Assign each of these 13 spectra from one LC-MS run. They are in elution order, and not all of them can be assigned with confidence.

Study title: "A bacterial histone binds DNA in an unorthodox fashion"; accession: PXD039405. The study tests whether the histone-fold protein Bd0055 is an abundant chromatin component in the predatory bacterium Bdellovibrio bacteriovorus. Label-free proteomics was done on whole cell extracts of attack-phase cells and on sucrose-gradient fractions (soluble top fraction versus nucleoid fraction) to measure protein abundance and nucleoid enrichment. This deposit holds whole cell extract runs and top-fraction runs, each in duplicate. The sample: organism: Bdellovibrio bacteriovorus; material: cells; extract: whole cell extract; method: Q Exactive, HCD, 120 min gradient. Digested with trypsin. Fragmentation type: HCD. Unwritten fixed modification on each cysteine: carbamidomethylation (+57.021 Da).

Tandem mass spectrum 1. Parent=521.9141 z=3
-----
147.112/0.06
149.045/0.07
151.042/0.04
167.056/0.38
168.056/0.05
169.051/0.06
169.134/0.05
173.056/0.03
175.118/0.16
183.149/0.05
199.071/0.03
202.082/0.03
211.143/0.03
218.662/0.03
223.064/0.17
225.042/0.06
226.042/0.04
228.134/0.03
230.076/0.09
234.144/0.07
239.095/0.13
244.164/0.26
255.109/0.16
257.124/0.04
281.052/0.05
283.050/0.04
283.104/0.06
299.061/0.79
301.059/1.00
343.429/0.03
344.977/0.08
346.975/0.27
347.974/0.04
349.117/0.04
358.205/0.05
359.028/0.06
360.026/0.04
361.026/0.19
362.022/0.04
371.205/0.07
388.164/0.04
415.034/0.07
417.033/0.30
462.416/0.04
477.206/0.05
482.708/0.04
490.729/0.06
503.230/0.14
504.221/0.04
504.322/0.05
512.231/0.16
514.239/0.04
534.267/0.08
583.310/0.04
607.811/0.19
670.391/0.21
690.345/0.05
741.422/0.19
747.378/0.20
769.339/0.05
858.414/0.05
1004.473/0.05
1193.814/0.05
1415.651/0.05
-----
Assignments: 147.112 [y1 +K]; 234.144 [y2 +S]; 371.205 [y3 +H]; 534.267 [y4 +Y]; 690.345 [y6 +GV]; 747.378 [y7 +G]; 1004.473 [y9 +EQ]; 607.811 [y11^2 +PL]; 202.082 [b2 +NS]; 349.117 [b3 +M[+15.9949]]; 858.414 [y8-NH3]
Candidate sequences:
  NSM[+15.9949]PLEQGGVYHSK via the M+1 peak, 90%

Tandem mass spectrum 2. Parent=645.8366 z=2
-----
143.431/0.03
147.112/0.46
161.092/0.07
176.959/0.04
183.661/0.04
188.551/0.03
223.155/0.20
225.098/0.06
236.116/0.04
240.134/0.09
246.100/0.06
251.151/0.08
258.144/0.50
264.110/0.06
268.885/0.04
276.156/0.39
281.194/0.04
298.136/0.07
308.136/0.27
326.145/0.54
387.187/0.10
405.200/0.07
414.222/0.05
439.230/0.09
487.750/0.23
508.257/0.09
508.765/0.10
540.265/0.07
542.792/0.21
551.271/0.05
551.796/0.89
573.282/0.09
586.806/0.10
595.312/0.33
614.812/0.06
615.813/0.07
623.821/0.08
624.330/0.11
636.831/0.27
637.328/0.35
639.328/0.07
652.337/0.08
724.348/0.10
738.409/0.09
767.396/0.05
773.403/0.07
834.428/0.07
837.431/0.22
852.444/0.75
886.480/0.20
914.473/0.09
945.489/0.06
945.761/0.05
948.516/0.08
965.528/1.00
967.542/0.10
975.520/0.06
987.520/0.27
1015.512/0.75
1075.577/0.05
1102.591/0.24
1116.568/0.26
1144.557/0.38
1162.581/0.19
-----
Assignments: none
Candidate sequences: no peptide assigned

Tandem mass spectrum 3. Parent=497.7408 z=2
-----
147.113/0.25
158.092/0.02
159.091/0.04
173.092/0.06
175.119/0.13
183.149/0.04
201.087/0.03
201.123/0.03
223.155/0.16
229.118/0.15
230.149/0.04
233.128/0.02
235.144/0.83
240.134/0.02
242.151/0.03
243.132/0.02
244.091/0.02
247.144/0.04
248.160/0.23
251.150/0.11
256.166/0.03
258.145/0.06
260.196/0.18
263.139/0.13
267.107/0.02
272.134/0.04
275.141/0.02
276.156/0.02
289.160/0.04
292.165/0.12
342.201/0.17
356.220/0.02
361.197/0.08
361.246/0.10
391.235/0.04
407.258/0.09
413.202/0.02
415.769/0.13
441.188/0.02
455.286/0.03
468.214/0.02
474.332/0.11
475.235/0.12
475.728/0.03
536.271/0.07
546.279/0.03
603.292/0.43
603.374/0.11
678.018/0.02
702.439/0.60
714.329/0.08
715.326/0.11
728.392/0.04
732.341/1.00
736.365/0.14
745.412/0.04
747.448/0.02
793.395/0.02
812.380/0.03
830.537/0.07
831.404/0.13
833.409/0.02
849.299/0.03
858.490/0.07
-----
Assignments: 175.119 [y1 +R]; 289.160 [y2 +N]; 475.235 [y3 +W]; 546.279 [y4 +A]; 603.292 [y5 +G]; 732.341 [y6 +E]; 831.404 [y7 +V]; 263.139 [b2 +YV]; 158.092 [y1-NH3]; 272.134 [y2-NH3]; 714.329 [y6-H2O]; 715.326 [y6-NH3]; 235.144 [a2]; 201.123 [int. VE-CO]; 229.118 [int. VE]; 159.091 [Imm-W]
Candidate sequences:
  YVEGAWNR, 99%

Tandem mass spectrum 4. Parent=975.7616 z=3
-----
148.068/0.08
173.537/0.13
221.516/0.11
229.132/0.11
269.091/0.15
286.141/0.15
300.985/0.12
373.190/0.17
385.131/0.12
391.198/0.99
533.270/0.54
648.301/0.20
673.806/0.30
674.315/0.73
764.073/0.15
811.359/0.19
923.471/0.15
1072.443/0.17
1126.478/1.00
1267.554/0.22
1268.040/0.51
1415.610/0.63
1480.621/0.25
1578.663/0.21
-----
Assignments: 533.270 [y5]; 648.301 [y6 +D]; 811.359 [y7 +Y]; 1415.610 [y13]; 1578.663 [y14 +Y]; 1267.554 [y23^2]; 391.198 [b3 +KFD]; 674.315 [b6 +PAD]; 673.806 [b12^2]; 373.190 [b3-H2O]; 286.141 [int. GVE]
Candidate sequences:
  KFDPADPYSTSHYSTGVEMYDSQGNK via the M+1 peak, 90%

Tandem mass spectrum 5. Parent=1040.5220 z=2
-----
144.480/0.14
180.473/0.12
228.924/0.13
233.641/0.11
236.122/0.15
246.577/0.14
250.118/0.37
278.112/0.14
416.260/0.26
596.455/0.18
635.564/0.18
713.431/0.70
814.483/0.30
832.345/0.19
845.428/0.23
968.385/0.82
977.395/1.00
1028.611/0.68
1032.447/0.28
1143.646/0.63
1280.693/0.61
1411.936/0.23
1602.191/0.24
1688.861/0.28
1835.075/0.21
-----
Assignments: 416.260 [y3 +IQR]; 713.431 [y6 +PTV]; 814.483 [y7 +T]; 1028.611 [y9 +TI]; 1143.646 [y10 +D]; 1280.693 [y11 +H]; 1688.861 [y15]; 278.112 [b2 +NY]; 250.118 [a2]
Candidate sequences:
  NYIGMGYHDTITPTVIQR via the M+1 peak, 90%

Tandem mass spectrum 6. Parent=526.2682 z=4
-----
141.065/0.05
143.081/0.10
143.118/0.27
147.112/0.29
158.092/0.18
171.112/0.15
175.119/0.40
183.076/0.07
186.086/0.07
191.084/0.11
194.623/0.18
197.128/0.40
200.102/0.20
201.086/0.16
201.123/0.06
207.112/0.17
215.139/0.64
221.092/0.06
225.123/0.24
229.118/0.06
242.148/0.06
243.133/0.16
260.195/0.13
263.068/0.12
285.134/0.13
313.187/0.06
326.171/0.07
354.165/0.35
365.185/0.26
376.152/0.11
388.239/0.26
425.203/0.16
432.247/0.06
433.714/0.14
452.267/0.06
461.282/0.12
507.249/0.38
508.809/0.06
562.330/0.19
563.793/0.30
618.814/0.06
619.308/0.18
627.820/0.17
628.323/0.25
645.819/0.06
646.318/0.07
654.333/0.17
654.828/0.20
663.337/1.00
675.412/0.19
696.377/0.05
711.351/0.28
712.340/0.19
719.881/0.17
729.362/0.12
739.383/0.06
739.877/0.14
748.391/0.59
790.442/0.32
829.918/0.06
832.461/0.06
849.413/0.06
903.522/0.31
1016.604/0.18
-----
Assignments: 175.119 [y1 +R]; 388.239 [y3 +GR]; 194.623 [y3^2]; 729.362 [y6 +PED]; 365.185 [y6^2]; 433.714 [y7^2 +H]; 507.249 [y8^2 +F]; 563.793 [y9^2 +I]; 627.820 [y10^2 +Q]; 663.337 [y11^2 +A]; 719.881 [y12^2 +I]; 748.391 [y13^2 +G]; 829.918 [y14^2 +Y]; 243.133 [b2 +EL]; 158.092 [y1-NH3]; 711.351 [y6-H2O]; 712.340 [y6-NH3]; 618.814 [y10-H2O^2]; 619.308 [y10-NH3^2]; 654.333 [y11-H2O^2]; 654.828 [y11-NH3^2]; 739.383 [y13-H2O^2]; 739.877 [y13-NH3^2]; 225.123 [b2-H2O]; 354.165 [b3-H2O]; 425.203 [b4-H2O]; 215.139 [a2]; 143.118 [int. GI-CO]; 171.112 [int. GI]; 183.076 [int. EA-H2O]; 200.102 [int. AQ]; 201.086 [int. EA]; 221.092 [int. YG]; 242.148 [int. QI]; 285.134 [int. FH]; 313.187 [int. IAQ]; 628.323 [y10^2 M+1]
Candidate sequences:
  ELEAYGIAQIFHPEDGRR via the M+1 peak, 99%

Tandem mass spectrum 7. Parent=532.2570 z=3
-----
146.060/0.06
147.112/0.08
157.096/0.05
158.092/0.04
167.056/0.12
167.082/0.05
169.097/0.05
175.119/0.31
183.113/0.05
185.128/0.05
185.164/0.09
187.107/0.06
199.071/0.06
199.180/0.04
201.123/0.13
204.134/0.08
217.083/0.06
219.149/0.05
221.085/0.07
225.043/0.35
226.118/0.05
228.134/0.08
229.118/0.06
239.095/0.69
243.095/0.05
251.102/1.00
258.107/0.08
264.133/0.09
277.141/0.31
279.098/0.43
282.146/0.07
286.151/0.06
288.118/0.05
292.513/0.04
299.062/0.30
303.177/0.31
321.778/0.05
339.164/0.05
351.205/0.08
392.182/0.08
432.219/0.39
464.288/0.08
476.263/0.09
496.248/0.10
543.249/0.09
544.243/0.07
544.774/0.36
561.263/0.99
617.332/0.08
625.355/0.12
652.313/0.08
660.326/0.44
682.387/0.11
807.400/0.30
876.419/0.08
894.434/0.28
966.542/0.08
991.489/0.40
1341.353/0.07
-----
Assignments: 175.119 [y1 +R]; 303.177 [y2 +Q]; 432.219 [y3 +E]; 561.263 [y4 +E]; 660.326 [y5 +V]; 807.400 [y6 +F]; 894.434 [y7 +S]; 991.489 [y8 +P]; 496.248 [y8^2]; 544.774 [y9^2 +P]; 279.098 [b2 +DY]; 392.182 [b3 +I]; 158.092 [y1-NH3]; 286.151 [y2-NH3]; 543.249 [y4-H2O]; 544.243 [y4-NH3]; 876.419 [y7-H2O]; 251.102 [a2]; 201.123 [int. VE-CO]; 228.134 [int. IN]; 229.118 [int. VE]; 258.107 [int. EQ]; 264.133 [int. PPS-H2O]; 282.146 [int. PPS]
Candidate sequences:
  DYINPPSFVEEQR via the M+1 peak, 99%

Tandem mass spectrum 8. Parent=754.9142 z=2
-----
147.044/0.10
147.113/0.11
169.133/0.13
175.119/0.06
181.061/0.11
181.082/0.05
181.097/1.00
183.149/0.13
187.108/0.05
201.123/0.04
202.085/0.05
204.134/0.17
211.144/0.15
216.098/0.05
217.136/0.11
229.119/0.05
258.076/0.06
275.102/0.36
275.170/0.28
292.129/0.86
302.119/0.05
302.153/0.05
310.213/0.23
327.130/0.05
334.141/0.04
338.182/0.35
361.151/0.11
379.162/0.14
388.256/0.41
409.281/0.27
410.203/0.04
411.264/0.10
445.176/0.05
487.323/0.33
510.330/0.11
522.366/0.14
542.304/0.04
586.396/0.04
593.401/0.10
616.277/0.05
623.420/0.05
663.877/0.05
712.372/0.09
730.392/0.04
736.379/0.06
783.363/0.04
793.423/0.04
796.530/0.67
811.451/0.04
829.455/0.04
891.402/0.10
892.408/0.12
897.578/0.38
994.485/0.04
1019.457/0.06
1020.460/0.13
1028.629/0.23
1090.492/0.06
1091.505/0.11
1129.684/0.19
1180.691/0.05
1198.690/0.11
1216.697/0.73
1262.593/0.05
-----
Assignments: 147.113 [y1 +K]; 204.134 [y2 +G]; 275.170 [y3 +A]; 388.256 [y4 +I]; 487.323 [y5 +V]; 586.396 [y6 +V]; 796.530 [y8 +PL]; 897.578 [y9 +T]; 1028.629 [y10 +M]; 1216.697 [y12 +ST]; 292.129 [b2 +YQ]; 379.162 [b3 +S]; 187.108 [y2-NH3]; 1198.690 [y12-H2O]; 663.877 [y13-H2O^2]; 275.102 [b2-NH3]; 361.151 [b3-H2O]; 183.149 [int. PL-CO]; 211.144 [int. PL]; 216.098 [int. QS]; 310.213 [int. PLV]; 334.141 [int. TMT]; 409.281 [int. PLVV]; 411.264 [int. TPLV]; 522.366 [int. PLVVI]; 593.401 [int. PLVVIA]
Candidate sequences:
  YQSTMTPLVVIAGK via the M+1 peak, 99%

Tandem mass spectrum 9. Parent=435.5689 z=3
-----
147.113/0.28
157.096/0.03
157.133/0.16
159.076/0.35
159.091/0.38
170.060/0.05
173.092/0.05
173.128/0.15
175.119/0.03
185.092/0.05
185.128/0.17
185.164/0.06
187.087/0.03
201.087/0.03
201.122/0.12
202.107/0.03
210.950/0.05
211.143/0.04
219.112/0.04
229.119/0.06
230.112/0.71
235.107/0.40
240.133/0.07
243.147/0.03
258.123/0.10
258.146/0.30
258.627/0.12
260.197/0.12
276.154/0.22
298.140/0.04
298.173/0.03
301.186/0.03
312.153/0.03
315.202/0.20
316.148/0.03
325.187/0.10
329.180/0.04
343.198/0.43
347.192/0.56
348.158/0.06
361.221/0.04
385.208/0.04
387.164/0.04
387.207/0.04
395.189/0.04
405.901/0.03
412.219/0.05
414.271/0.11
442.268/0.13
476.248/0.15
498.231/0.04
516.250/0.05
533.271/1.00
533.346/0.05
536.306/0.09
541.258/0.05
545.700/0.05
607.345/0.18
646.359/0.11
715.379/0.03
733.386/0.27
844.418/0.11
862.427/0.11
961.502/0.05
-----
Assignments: 147.113 [y1 +K]; 276.154 [y2 +E]; 347.192 [y3 +A]; 533.271 [y4 +W]; 646.359 [y5 +L]; 733.386 [y6 +S]; 862.427 [y7 +E]; 961.502 [y8 +V]; 159.076 [b2 +SA]; 230.112 [b3 +A]; 343.198 [b4 +L]; 442.268 [b5 +V]; 258.146 [y2-H2O]; 329.180 [y3-H2O]; 516.250 [y4-NH3]; 258.627 [y4-NH3^2]; 715.379 [y6-H2O]; 844.418 [y7-H2O]; 325.187 [b4-H2O]; 315.202 [a4]; 414.271 [a5]; 157.133 [int. AL-CO]; 173.092 [int. AE-CO]; 173.128 [int. SL-CO]; 185.128 [int. AL]; 201.087 [int. AE]; 201.122 [int. SL]; 229.119 [int. VE]; 258.123 [int. WA]; 298.140 [int. VES-H2O]; 316.148 [int. VES]; 387.164 [int. WAE]; 159.091 [Imm-W]
Candidate sequences:
  SAALVESLWAEK via the M+1 peak, 99%

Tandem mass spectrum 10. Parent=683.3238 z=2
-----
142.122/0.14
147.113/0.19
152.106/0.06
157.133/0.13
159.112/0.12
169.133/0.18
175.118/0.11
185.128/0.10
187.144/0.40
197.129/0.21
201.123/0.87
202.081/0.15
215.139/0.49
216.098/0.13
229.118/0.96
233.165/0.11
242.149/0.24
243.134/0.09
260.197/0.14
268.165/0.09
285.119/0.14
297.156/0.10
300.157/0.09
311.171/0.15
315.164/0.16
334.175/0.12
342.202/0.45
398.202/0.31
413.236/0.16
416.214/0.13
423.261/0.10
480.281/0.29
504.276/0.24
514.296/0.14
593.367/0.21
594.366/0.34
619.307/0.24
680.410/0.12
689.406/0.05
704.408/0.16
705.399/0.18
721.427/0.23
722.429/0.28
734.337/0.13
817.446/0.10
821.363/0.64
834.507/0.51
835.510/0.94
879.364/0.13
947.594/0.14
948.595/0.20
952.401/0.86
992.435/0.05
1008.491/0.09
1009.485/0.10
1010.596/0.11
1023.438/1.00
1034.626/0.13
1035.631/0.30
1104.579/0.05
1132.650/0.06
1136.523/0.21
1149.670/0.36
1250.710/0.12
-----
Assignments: 175.118 [y1 +R]; 504.276 [y4 +ELS]; 619.307 [y5 +D]; 734.337 [y6 +D]; 821.363 [y7 +S]; 952.401 [y8 +M]; 1023.438 [y9 +A]; 1136.523 [y10 +L]; 229.118 [b2 +DL]; 342.202 [b3 +L]; 413.236 [b4 +A]; 201.123 [a2]
Candidate sequences:
  DLLAMSDDELSR via the M+1 peak, 99%

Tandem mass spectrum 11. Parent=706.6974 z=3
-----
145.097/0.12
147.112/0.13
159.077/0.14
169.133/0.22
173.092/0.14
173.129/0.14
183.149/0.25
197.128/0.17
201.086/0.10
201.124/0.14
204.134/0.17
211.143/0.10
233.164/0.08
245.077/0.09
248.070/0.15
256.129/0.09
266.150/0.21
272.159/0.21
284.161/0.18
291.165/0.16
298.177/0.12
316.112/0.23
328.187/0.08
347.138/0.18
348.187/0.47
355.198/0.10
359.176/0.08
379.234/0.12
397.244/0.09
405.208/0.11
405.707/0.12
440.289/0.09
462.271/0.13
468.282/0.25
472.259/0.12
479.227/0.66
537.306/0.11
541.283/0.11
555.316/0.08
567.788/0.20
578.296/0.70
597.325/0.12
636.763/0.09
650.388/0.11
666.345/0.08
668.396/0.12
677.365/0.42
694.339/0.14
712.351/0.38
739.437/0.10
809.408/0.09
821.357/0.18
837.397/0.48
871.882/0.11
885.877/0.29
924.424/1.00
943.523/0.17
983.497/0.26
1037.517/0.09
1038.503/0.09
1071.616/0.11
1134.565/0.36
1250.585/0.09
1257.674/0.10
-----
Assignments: 147.112 [y1 +K]; 204.134 [y2 +G]; 291.165 [y3 +S]; 348.187 [y4 +G]; 479.227 [y5 +M]; 578.296 [y6 +V]; 677.365 [y7 +V]; 837.397 [y8 +C]; 924.424 [y9 +S]; 1037.517 [y10 +L]; 1134.565 [y11 +P]; 567.788 [y11^2]; 159.077 [b2 +TG]; 272.159 [b3 +L]; 468.282 [b5 +PV]; 555.316 [b6 +S]; 668.396 [b7 +I]; 739.437 [b8 +A]; 983.497 [b10 +ED]; 537.306 [b6-H2O]; 650.388 [b7-H2O]; 440.289 [a5]; 169.133 [int. PV-CO]; 173.092 [int. AE-CO]; 173.129 [int. SI-CO]; 183.149 [int. LP-CO]; 197.128 [int. PV]; 201.086 [int. AE]; 201.124 [int. SI]; 211.143 [int. LP]; 245.077 [int. ED]; 248.070 [int. SC]; 266.150 [int. PVS-H2O]; 284.161 [int. PVS]; 298.177 [int. PLS]; 316.112 [int. AED]; 347.138 [int. SCV]; 359.176 [int. CVV]; 397.244 [int. LPVS]; 597.325 [int. PVSIAE]
Candidate sequences:
  TGLPVSIAEDPLSCVVMGSGK via the M+1 peak, 90%

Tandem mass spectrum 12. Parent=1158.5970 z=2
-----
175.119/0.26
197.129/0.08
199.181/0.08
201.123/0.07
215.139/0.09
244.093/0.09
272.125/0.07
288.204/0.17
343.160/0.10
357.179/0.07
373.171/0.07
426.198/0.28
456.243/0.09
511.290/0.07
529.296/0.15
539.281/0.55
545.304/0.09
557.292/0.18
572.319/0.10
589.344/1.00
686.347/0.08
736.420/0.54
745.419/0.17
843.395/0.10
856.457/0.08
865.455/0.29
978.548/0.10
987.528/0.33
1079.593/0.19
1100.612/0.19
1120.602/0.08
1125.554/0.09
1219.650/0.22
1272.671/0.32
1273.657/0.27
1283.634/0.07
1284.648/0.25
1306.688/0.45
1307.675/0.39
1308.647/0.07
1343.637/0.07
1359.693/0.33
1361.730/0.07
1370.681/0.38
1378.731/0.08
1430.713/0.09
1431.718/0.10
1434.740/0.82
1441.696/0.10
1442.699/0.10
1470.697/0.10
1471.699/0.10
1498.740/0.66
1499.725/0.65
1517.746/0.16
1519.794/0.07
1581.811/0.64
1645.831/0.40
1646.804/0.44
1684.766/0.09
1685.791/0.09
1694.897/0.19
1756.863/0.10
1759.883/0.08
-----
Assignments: 175.119 [y1 +R]; 288.204 [y2 +L]; 589.344 [y5 +PGF]; 736.420 [y6 +F]; 865.455 [y7 +E]; 978.548 [y8 +I]; 1079.593 [y9 +T]; 1283.634 [y11 +GM[+15.9949]]; 1370.681 [y12 +S]; 1441.696 [y13 +A]; 1498.740 [y14 +G]; 1645.831 [y15 +F]; 215.139 [b2 +IT]; 557.292 [b6]; 572.319 [y5-NH3]; 1219.650 [y11-CH4SO]; 1306.688 [y12-CH4SO]; 1434.740 [y14-CH4SO]; 1581.811 [y15-CH4SO]; 1694.897 [y16-CH4SO]; 197.129 [b2-H2O]; 539.281 [b6-H2O]; 856.457 [b9-H2O]; 1759.883 [b18-CH4SO]; 529.296 [a6]; 244.093 [int. GDA]; 272.125 [int. VGD]; 343.160 [int. VGDA]; 357.179 [int. GDAL]; 373.171 [int. TVGD]; 1442.699 [y13 M+1]
Candidate sequences:
  ITVGDALFGASGM[+15.9949]TIEFPGFLR via the M+1 peak, 99%

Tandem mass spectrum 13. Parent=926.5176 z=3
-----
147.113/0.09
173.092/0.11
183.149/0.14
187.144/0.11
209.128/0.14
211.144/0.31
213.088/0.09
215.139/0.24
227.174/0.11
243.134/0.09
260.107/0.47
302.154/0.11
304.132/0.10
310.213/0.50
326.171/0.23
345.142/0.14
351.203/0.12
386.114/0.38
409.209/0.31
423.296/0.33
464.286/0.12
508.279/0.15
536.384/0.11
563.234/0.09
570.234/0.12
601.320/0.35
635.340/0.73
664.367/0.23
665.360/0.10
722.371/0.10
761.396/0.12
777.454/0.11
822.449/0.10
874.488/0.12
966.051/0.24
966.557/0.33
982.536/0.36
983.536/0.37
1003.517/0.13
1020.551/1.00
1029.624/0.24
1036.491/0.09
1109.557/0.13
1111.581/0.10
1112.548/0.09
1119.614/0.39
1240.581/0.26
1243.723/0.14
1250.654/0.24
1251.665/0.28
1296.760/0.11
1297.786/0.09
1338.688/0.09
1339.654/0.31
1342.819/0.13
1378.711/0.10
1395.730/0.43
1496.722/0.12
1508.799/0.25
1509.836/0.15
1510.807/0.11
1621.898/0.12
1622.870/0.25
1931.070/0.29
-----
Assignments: 147.113 [y1 +K]; 635.340 [y5]; 982.536 [y8 +PHI]; 1111.581 [y9 +E]; 1338.688 [y11 +NL]; 1395.730 [y12 +G]; 1508.799 [y13 +I]; 1621.898 [y14 +I]; 966.051 [y17^2 +PIV]; 173.092 [b2 +TA]; 304.132 [b3 +M]; 563.234 [b5 +QM]; 1378.711 [y12-NH3]; 302.154 [int. MVA]; 310.213 [int. PIV]; 423.296 [int. IPIV]; 536.384 [int. PIVII]; 966.557 [y17^2 M+1]; 983.536 [y8 M+1]
Candidate sequences:
  TAMQMVAIPIVIIGNLEPHIPYLDK via the M+1 peak, 90%